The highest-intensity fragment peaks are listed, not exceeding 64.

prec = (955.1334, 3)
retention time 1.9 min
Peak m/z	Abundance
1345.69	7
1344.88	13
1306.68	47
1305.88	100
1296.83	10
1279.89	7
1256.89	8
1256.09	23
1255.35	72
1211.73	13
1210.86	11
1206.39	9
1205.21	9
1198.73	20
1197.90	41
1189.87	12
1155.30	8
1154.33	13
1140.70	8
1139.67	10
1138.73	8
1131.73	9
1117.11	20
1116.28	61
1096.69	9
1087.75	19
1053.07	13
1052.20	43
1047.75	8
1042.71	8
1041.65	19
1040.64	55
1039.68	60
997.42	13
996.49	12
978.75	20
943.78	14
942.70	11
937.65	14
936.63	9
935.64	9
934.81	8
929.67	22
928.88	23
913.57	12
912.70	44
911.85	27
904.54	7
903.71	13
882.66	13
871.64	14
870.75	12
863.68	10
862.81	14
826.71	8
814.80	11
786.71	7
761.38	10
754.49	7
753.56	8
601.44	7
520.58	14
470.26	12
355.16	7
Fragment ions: 786.71 y14 2+, 814.80 y15 2+ +G, 871.64 y16 2+ +L, 928.88 y17 2+ +D, 978.75 y18 2+ +V, 1052.20 y19 2+ +F, 1087.75 y20 2+ +A, 1116.28 y21 2+ +G, 1197.90 y22 2+ +Y, 1255.35 y23 2+ +D, 1305.88 y24 2+ +T, 355.16 b3 +(+26)-NLT, 470.26 b4 +D, 761.38 b7 +YGA
Shortlist:
  (+26)-NLTDYGAFVDLGGVDGLLHITDM(ox)AWK (25%)
  (+26)-NLTDYGAFVDLGGVDGLLHITDMAW(ox)K (10%)
The site of the modification is ambiguous.

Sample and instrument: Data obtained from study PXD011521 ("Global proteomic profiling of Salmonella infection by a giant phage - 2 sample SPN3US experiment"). The peptides come from proteins digested with trypsin. The instrument in this experiment was LTQ Orbitrap Velos. MS2 resolution: low (0.5 m/z tolerance).